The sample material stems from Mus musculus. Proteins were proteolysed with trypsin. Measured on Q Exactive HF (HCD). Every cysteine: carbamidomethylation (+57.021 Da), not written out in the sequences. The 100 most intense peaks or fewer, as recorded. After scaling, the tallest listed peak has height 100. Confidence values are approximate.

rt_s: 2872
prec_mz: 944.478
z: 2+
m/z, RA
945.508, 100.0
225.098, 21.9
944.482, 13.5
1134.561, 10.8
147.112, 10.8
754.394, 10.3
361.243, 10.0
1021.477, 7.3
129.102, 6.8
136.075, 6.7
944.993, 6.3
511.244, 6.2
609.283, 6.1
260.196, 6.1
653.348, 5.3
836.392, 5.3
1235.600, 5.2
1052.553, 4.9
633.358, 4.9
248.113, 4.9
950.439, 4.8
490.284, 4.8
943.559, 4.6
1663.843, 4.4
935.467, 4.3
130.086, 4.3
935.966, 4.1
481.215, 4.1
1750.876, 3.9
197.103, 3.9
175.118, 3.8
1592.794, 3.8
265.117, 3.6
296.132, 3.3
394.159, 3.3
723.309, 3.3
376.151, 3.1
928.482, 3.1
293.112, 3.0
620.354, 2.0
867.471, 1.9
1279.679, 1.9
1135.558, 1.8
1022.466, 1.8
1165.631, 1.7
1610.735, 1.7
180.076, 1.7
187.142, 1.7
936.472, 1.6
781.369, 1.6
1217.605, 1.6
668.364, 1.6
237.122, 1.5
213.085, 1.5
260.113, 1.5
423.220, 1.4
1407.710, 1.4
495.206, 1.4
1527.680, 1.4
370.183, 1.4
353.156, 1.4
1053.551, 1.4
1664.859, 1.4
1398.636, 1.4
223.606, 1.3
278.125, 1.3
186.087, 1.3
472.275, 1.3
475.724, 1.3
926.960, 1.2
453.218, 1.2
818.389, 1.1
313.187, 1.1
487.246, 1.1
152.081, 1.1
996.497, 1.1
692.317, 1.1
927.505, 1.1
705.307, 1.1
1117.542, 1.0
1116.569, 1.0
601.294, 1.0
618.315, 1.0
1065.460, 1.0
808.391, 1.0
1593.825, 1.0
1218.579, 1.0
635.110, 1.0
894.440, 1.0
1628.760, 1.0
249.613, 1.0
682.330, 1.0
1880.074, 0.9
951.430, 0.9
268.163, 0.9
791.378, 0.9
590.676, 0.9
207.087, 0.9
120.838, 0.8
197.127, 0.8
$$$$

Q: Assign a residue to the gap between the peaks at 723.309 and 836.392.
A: The spacing of 113.083 matches leucine or isoleucine (L/I), whose residue mass is 113.084.

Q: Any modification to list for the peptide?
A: No modification to report.

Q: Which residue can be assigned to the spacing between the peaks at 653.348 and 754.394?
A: The observed gap, 101.046, agrees with the residue mass of threonine (T), 101.048.

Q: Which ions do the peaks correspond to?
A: 147.112 (y1); 260.196 (y2); 361.243 (y3); 490.284 (y4); 653.348 (y5); 754.394 (y6); 867.471 (y7); 1052.553 (y9); 1165.631 (y10); 1279.679 (y11); 1592.794 (y14); 1663.843 (y15); 1750.876 (y16); 225.098 (b2); 296.132 (b3); 353.156 (b4); 481.215 (b5); 609.283 (b6); 723.309 (b7); 836.392 (b8); 950.439 (b9); 475.724 (b9^2); 1021.477 (b10); 511.244 (b10^2); 1134.561 (b11); 1235.600 (b12); 618.315 (b12^2); 1628.760 (b15); 129.102 (y1-18); 130.086 (y1-17); 472.275 (y4-18); 207.087 (b2-18); 278.125 (b3-18); 705.307 (b7-18); 818.389 (b8-18); 1116.569 (b11-18); 1117.542 (b11-17); 1217.605 (b12-18); 1218.579 (b12-17); 1610.735 (b15-18); 197.103 (a2); 453.218 (a5); 935.467 (prec-18^2); 944.482 (prec^2); 186.087 (internal-GQ); 237.122 (internal-TY-28); 265.117 (internal-TY); 293.112 (internal-YE); 376.151 (internal-TYE-18); 394.159 (internal-TYE); 495.206 (internal-TYET); 136.075 (imm Y); 935.966 (prec-18^2 13C); 936.472 (prec-18^2 13C2); 1053.551 (y9 13C); 1135.558 (b11 13C); 1664.859 (y15 13C)

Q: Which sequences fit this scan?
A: HSAGQQNLNAITYETLK - 0.99

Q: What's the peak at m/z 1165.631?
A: m/z 1165.631, ion y10, the last 10 residues (LNAITYETLK), charge 1+.

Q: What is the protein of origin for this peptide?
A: DNA-directed RNA polymerase III subunit RPC9 (Crcp, O35427), residues 35 to 51.